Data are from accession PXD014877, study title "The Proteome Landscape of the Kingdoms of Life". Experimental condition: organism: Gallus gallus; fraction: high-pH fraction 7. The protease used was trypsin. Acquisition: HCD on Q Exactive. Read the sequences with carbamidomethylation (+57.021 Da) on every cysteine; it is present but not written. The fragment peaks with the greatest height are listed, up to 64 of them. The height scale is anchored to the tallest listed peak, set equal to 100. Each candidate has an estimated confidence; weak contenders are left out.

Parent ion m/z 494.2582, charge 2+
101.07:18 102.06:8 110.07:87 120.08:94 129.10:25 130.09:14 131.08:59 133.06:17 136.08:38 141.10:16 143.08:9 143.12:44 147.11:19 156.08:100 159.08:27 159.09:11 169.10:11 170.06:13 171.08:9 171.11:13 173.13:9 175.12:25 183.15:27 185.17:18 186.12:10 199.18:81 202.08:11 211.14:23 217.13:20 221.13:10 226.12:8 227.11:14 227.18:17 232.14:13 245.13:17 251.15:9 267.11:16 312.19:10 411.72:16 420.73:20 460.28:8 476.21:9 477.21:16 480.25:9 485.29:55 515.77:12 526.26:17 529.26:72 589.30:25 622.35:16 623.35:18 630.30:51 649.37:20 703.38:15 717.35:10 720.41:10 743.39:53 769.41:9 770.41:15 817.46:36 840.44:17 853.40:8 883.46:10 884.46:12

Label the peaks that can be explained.
175.12 (y1 +R) | 529.26 (y4 +PCP) | 630.30 (y5 +T) | 743.39 (y6 +L) | 840.44 (y7 +P) | 420.73 (y7++) | 245.13 (b2 +FP) | 411.72 (y7-H2O++) | 217.13 (a2) | 120.08 (immonium F)

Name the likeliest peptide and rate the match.
FPLTPCPR
Conf.: very high, 99%

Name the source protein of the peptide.
Lysosomal acid phosphatase (ACP2, A0A8V0ZX41, Gallus gallus), residues 149 to 156; it is shared, with other genes numbering 1.